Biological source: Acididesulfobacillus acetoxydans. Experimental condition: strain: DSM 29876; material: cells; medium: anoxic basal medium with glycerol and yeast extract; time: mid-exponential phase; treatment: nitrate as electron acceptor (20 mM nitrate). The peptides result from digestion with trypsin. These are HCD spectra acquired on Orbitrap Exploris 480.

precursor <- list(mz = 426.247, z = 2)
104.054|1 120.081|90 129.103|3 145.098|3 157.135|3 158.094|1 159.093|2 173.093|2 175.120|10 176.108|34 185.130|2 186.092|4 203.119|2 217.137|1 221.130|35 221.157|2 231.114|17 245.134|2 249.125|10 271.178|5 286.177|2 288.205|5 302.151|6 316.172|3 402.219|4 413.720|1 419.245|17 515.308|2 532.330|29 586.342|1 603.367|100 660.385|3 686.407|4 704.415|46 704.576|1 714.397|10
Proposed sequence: FTALMLR (99%)
Modified residues: none
Theoretical neutral mass: 850.4735 Da
Matched intensity: 87%
Bonds covered: 6 of 6
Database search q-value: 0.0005
Protein match: CobQ/CobB/MinD/ParA nucleotide binding domain protein (DEACI_0223, A0A8S0X144)
Location: 18-24
Neutral mass: 850.479 Da
Specificity: one end was not made by the enzyme
Order not fixed by the main ion series: none
Peak identities:
104.054,immonium M
120.081,immonium F
145.098,TA-CO internal
157.135,AL-CO internal
158.094,y1-NH3
173.093,TA internal
175.120,y1
185.130,AL internal
217.137,LM-CO internal
221.130,a2
231.114,b2-H2O
245.134,LM internal
249.125,b2
271.178,y2-NH3
286.177,TAL internal
288.205,y2
302.151,b3-H2O
316.172,ALM internal
402.219,y3-NH3
419.245,y3
515.308,y4-NH3
532.330,y4
586.342,y5-NH3
603.367,y5
686.407,y6-H2O
704.415,y6